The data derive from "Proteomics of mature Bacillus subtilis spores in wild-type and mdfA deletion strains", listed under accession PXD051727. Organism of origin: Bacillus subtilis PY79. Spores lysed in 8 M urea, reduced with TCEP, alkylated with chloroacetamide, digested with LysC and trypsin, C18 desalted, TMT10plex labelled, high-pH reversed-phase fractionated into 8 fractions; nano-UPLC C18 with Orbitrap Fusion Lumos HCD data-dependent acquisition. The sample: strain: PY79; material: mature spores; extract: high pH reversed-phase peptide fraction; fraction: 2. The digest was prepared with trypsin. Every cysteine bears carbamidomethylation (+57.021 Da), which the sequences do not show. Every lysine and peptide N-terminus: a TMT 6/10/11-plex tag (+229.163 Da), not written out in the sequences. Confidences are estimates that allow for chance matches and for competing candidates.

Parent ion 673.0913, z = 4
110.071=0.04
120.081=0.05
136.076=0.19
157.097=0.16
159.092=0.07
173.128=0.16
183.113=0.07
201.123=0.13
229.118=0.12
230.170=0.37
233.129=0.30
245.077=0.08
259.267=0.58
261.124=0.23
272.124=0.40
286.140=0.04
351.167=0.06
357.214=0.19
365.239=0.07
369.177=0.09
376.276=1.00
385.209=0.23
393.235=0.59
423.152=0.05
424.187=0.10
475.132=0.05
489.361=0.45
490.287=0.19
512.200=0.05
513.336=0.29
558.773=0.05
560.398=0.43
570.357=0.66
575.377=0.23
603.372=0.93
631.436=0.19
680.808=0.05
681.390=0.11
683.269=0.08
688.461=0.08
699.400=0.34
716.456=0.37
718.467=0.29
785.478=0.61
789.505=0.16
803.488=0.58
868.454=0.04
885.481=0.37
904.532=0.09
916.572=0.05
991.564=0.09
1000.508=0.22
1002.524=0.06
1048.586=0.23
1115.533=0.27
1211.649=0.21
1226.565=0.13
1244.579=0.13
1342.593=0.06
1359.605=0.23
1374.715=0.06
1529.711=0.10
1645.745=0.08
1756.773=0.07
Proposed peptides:
  YPIISIEDGLDEN(deam)DWEGHK (0.99)
Modified residues: deamidation on N13 | Chemical formula: C115[13C]8H183N25[15N]2O40 | Calculated mass: 2688.3325 Da | Explained intensity: 63% | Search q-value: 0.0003 | Protein's organism: Bacillus subtilis | Observed mass: 2688.336 Da
Identified fragments: [(110.07, "imm. H"), (136.08, "imm. Y"), (159.09, "imm. W"), (173.13, "int(IS-28)"), (183.11, "int(IS-18)"), (201.12, "int(IS)"), (229.12, "int(LD)"), (230.17, "intact tag"), (245.08, "int(ED)"), (286.14, "int(DGL)"), (365.24, "a1"), (376.28, "y1"), (393.24, "b1"), (475.13, "int(DEN(deam)D)"), (490.29, "b2"), (513.34, "y2"), (570.36, "y3"), (575.38, "a3"), (603.37, "b3"), (681.39, "y4-18"), (688.46, "a4"), (699.40, "y4"), (716.46, "b4"), (785.48, "b5-18"), (803.49, "b5"), (868.45, "y5-17"), (885.48, "y5"), (916.57, "b6"), (1000.51, "y6"), (1115.53, "y7"), (1226.57, "y8-18"), (1244.58, "y8"), (1359.61, "y9"), (1529.71, "y11")]